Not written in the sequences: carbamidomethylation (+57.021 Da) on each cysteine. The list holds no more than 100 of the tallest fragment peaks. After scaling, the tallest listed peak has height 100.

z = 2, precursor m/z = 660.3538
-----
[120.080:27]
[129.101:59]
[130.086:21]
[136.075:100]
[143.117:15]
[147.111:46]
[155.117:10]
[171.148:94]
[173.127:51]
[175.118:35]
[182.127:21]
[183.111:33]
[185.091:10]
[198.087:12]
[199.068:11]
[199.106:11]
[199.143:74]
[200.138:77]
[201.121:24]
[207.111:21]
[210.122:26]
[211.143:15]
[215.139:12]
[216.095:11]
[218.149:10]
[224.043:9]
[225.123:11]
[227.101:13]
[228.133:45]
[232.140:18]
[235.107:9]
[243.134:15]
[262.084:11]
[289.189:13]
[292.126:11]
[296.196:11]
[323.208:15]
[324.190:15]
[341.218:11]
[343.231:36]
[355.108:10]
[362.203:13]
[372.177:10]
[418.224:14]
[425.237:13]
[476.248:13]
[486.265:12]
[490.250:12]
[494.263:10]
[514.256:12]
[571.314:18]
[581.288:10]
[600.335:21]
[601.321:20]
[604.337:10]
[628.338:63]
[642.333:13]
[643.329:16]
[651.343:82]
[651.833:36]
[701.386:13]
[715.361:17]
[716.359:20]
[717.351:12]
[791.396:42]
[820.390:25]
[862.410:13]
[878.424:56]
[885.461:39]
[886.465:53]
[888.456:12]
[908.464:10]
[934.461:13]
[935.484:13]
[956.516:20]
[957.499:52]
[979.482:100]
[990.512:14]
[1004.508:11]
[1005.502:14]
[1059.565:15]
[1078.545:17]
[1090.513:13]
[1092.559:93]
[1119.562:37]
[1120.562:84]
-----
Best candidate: QVLTSYGPIEGR
Match confidence: secure
Not ruled out: nothing close
Modified residues: none | Precursor error: +3.7 ppm | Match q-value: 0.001 | Protein: Carboxylesterase type B domain-containing protein (cest-25, Q9BL43) | Position in protein: 18-29 | Protein's organism: Caenorhabditis elegans | Measured neutral mass: 1318.693 Da
Explained peaks: imm. Y (136.075), y1 (175.118), a2 (200.138), b2-18 (210.122), b2 (228.133), y2 (232.140), b3-18 (323.208), b3-17 (324.190), b3 (341.218), b4-17 (425.237), y9(2+) (490.250), y5 (571.314), y6 (628.338), parent-18(2+) (651.343), parent-17(2+) (651.833), y7 (791.396), y8 (878.424), y9 (979.482), y10 (1092.559)

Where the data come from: In terms of species, the sample is from Caenorhabditis elegans. Sample conditions: material: embryos; treatment: heat stress (26 °C); extract: GFP-Trap immunoprecipitation. Cleaved with trypsin. The measurements used Orbitrap Exploris 480 as the mass spectrometer and HCD for fragmentation.